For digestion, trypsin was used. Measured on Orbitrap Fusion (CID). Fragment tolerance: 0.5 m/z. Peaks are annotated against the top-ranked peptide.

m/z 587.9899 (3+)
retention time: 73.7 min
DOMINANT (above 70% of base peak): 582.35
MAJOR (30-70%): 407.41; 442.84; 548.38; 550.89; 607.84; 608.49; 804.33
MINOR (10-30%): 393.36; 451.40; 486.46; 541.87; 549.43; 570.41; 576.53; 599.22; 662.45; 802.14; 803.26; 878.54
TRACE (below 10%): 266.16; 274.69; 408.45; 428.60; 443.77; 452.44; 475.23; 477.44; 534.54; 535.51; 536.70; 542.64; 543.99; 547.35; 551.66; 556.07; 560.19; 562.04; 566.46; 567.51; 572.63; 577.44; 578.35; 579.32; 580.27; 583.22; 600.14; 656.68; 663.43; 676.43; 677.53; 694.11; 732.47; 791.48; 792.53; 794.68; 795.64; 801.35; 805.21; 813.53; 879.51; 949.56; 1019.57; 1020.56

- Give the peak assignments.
  - 451.40: y1 +K[+304.2071]
- 548.38: y2 +P
- 274.69: y2++
- 662.45: y3 +N
- 791.48: y4 +E
- 878.54: y5 +S
- 949.56: y6 +A
- 543.99: y7++ +H
- 572.63: y8++ +G
- 676.43: b4
- 813.53: b5 +H
- 407.41: b5++
- 442.84: b6++ +A
- 486.46: b7++ +S
- 550.89: b8++ +E
- 607.84: b9++ +N
- 541.87: b8-H2O++
- 582.35: precursor-H2O+++
- 452.44: y1 isotope
- 549.43: y2 isotope
- 663.43: y3 isotope
- 677.53: b4 isotope
- 792.53: y4 isotope
- 879.51: y5 isotope

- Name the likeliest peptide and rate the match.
  1. [+304.2071]-AGWGHASENPK[+304.2071] (confidence 99%)

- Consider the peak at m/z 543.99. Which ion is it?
  m/z 543.99 is assigned as y7++, that is, the last 7 residues (HASENPK), charge 2+.

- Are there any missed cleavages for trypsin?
  Count: 0.